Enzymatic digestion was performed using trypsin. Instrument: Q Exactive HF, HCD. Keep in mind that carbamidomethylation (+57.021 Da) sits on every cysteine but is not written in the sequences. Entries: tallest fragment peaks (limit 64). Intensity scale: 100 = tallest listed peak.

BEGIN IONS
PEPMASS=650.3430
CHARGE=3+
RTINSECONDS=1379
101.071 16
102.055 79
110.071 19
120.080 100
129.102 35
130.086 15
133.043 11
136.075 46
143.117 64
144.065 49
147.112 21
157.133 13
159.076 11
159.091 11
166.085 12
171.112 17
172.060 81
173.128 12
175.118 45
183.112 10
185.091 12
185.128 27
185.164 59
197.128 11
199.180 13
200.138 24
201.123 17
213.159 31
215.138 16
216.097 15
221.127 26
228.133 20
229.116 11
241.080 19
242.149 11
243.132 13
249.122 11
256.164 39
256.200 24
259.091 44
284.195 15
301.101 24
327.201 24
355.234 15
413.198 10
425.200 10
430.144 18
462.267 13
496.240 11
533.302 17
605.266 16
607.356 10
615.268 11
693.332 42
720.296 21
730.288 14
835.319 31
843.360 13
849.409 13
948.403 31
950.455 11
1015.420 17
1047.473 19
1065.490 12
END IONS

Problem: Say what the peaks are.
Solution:
120.080 Imm-F
185.164 a2+
175.118 y1+
693.332 y6+
213.159 b2+
327.201 b3+
533.302 y5+
462.267 y4+
1065.490 y10+
133.043 Imm-C(cam)
413.198 PSID internal

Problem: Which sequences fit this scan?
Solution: {"VLNIFPSIDTGVCATSVR": "99%"}

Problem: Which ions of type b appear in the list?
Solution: b2 and b3.

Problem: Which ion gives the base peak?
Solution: m/z 120.080 is identified as Imm-F, representing the immonium ion of phenylalanine.

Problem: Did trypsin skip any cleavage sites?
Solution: It has none.

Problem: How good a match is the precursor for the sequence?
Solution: Calculation gives m/z 650.3435, hence an error of -0.8 ppm.